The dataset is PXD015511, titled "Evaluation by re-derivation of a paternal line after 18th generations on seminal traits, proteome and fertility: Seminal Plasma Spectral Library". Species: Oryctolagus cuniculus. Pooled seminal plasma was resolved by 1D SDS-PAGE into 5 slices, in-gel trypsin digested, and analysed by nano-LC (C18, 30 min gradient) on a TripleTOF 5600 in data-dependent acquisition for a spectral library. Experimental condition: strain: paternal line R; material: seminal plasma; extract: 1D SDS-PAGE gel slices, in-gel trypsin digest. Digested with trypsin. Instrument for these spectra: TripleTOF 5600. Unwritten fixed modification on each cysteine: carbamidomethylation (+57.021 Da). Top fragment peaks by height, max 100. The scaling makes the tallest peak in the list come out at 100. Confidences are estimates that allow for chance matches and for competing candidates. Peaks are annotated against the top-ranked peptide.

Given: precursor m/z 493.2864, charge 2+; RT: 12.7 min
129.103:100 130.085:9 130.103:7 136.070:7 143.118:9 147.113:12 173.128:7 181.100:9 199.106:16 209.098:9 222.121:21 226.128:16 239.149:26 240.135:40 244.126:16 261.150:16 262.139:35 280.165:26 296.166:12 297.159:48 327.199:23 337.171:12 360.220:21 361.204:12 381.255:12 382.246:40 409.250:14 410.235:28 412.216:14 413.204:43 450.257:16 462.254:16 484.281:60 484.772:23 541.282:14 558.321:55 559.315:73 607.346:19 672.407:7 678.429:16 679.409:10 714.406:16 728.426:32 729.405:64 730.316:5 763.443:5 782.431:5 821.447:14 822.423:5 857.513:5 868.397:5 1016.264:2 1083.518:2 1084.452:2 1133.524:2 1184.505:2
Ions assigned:
- y1-H2O+, 129.10
- y5+, 559.32
- y7+, 729.41
- precursor-H2O++, 484.28
- b3-NH3+, 297.16
- internal-PTVD, 413.20
- b2-NH3+, 240.14
- y2+, 262.14
- b4-NH3+, 410.24
- b2-H2O+, 239.15
- precursor-NH3++, 484.77
- b6-H2O+, 607.35
- internal-PT, 199.11
- y2-H2O+, 244.13
- y4+, 462.25
- b4-H2O+, 409.25
- b8-H2O+, 821.45
- y1+, 147.11
- b3-H2O+, 296.17
- y3+, 361.20
- y1-NH3+, 130.09
- b8-NH3+, 822.42
- y8+, 857.51
Sequence: QKGLPTVDK - near certain
Formula: C43H76N12O14
Calculated mass: 984.5604 Da
Error: -2.2 ppm
Share of listed intensity explained: 61%
Cleavages seen: 7 of 8
From protein: TRPM8 channel-associated factor 3 (LOC100358868, G1SF28)
Taxon: Oryctolagus cuniculus